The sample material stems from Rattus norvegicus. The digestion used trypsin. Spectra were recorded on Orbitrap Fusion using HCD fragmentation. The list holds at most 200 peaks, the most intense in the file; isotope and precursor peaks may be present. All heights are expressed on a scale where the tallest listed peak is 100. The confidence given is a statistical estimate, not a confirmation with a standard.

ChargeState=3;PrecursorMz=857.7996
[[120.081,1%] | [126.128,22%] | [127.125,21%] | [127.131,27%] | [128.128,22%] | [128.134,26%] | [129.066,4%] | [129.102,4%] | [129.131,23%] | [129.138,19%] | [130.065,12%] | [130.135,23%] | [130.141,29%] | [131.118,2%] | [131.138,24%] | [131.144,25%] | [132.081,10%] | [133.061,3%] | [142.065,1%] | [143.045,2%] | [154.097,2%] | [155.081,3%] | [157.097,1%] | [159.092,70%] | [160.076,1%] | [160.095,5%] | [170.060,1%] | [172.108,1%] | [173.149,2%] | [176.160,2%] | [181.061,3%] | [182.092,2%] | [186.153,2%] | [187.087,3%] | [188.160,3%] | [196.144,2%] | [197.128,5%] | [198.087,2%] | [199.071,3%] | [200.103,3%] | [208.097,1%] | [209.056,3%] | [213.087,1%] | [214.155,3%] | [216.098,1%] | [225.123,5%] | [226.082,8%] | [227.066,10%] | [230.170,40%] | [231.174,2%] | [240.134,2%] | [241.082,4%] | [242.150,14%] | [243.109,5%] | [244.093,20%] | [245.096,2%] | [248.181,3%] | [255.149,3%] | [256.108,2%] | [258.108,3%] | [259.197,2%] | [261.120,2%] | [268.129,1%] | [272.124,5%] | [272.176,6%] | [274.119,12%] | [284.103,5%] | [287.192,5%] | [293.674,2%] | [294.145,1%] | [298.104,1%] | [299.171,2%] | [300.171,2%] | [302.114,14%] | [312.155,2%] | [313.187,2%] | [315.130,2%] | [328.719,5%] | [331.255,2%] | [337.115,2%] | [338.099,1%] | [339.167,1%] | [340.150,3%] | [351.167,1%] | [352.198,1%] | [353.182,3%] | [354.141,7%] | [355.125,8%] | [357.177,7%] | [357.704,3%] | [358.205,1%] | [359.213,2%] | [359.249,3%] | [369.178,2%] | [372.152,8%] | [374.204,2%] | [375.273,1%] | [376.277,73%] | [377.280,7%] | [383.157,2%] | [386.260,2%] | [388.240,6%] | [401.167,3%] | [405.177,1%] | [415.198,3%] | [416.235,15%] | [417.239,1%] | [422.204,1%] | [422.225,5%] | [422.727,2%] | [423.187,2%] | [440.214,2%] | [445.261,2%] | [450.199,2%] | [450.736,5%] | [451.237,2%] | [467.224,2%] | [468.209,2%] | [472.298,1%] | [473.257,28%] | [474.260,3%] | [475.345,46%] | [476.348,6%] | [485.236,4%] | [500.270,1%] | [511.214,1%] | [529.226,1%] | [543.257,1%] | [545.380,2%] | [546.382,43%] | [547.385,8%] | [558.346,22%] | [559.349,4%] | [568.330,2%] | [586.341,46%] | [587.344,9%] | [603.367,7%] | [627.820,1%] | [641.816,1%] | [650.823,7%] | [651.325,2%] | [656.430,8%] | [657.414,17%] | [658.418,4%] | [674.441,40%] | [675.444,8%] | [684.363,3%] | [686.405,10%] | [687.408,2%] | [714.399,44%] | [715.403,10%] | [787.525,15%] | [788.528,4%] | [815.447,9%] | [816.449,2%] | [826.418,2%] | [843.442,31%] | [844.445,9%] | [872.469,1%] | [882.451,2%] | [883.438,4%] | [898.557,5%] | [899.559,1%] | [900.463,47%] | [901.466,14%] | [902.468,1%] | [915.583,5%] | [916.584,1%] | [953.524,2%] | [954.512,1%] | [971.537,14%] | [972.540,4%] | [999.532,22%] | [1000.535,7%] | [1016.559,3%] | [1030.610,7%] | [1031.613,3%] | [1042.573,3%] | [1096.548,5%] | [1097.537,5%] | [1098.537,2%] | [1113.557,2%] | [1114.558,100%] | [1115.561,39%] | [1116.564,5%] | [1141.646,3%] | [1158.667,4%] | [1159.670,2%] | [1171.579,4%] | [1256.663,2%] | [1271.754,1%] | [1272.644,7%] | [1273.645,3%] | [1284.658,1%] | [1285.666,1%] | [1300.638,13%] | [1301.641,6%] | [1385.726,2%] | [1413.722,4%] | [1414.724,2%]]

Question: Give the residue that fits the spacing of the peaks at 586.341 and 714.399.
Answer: The distance between the peaks is 128.058, which fits the residue mass of glutamine (Q), 128.059.

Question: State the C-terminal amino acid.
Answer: Lysine, symbol K.

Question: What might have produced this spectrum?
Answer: (+229.16)-GEGLQEGVDWLQDQIQAVK(+229.16)
Confidence: 99%

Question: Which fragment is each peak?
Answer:
  1114.56 b9
  376.28 y1
  159.09 imm W
  900.46 b7
  586.34 b4
  475.35 y2
  714.40 b5
  546.38 y3
  674.44 y4
  230.17 tag ion
  1115.56 b9+i
  843.44 b6
  130.14 reporter
  473.26 b3
  127.13 reporter
  128.13 reporter
  131.14 reporter
  131.14 reporter
  130.14 reporter
  129.13 reporter
  128.13 reporter
  999.53 b8
  126.13 reporter
  558.35 a4
  127.13 reporter
  244.09 int(QD)
  129.14 reporter
  657.41 y4-NH3
  416.24 b2
  787.53 y5
  971.54 a8
  242.15 int(LQ)
  302.11 int(DW)
  901.47 b7+i
  1300.64 b10
  274.12 int(DW-CO)
  715.40 b5+i
  686.41 a5
  815.45 a6
  844.45 b6+i
  587.34 b4+i
  372.15 int(QDQ)
  675.44 y4+i
  656.43 y4-H2O
  547.39 y3+i
  1272.64 a10
  357.18 int(LQD)
  1000.54 b8+i
  1030.61 y7
  377.28 y1+i
  476.35 y2+i
  388.24 a2
  272.18 int(WL-CO)
  1301.64 b10+i
  1096.55 b9-H2O
  1097.54 b9-NH3
  915.58 y6
  898.56 y6-NH3
  160.10 imm W+i
  272.12 int(GVD)
  287.19 b1
  1116.56 b9+2i
  972.54 a8+i
  883.44 b7-NH3
  1413.72 b11
  129.10 int(GV-CO)
  788.53 y5+i
  559.35 a4+i
  658.42 y4-NH3+i
  485.24 int(LQDQ)
  1158.67 y8
  1031.61 y7+i
  1273.65 a10+i
  214.16 int(LQ-CO)
  200.10 int(QA)
  258.11 int(QE)
  1141.65 y8-NH3
  359.25 y1-NH3
  401.17 int(EGVD)
  474.26 b3+i
  415.20 int(DWL)
  315.13 int(QEG)
  687.41 a5+i
  231.17 tag ion+i
  816.45 a6+i
  1414.72 b11+i
  313.19 int(IQA)
  1385.73 a11
  1098.54 b9-NH3+i
  300.17 int(WL)
  445.26 a3
  299.17 int(GLQ)
  1159.67 y8+i
  568.33 b4-H2O
  826.42 b6-NH3
  882.45 b7-H2O
  259.20 a1
  245.10 int(QD)+i
  543.26 int(DWLQ)
  916.58 y6+i
  1271.75 y9
  172.11 int(QA-CO)
  872.47 a7
  216.10 int(QD-CO)
  899.56 y6-NH3+i
  417.24 b2+i
  157.10 int(GV)
  902.47 b7+2i